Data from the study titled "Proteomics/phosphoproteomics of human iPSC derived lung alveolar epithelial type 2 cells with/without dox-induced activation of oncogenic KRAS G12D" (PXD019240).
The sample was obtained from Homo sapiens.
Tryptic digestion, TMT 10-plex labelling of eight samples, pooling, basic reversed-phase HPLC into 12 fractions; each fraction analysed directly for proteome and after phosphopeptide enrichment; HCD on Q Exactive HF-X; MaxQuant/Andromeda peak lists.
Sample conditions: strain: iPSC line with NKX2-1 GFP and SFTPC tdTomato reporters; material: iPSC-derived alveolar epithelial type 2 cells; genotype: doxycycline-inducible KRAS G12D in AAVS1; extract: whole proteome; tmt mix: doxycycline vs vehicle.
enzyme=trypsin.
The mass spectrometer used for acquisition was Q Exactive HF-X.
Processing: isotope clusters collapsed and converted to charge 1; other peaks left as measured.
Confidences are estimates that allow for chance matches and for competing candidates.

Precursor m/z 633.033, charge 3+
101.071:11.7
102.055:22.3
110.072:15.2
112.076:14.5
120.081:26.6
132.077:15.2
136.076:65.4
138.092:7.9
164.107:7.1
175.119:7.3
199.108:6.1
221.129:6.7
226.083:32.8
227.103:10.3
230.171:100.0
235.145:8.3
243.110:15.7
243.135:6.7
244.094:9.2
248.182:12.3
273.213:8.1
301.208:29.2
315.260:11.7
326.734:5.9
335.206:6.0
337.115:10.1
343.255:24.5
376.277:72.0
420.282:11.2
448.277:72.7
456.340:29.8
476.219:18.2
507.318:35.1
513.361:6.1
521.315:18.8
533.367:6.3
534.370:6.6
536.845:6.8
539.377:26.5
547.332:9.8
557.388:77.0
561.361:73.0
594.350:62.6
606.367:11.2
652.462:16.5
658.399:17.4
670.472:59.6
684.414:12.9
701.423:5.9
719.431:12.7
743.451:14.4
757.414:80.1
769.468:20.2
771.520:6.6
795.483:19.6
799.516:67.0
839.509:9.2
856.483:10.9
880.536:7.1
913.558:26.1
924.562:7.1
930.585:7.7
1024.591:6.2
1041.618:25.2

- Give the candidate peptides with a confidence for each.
  [+229.1629]-ILTLENQVYSMK[+229.1629], probability 99%

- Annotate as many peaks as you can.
  376.277	y1
507.318	y2
594.350	y3
757.414	y4
856.483	y5
343.255	b1
456.340	b2
557.388	b3
670.472	b4
799.516	b5
913.558	b6
1041.618	b7
539.377	b3-18
652.462	b4-18
1024.591	b7-17
315.260	a1
771.520	a5
226.083	internal-EN-18
243.110	internal-NQ
243.135	internal-LE
244.094	internal-EN
101.071	imm. Q
102.055	imm. E
136.076	imm. Y
230.171	intact tag

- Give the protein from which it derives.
  Golgin subfamily A member 4 (GOLGA4, Q13439), residues 1587 to 1598.

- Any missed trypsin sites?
  No site was missed.

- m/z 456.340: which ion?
  m/z 456.340, ion b2, the first 2 residues (IL), charge 1+.

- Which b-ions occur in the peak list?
  b1, b2, b3, b4, b5, b6 and b7.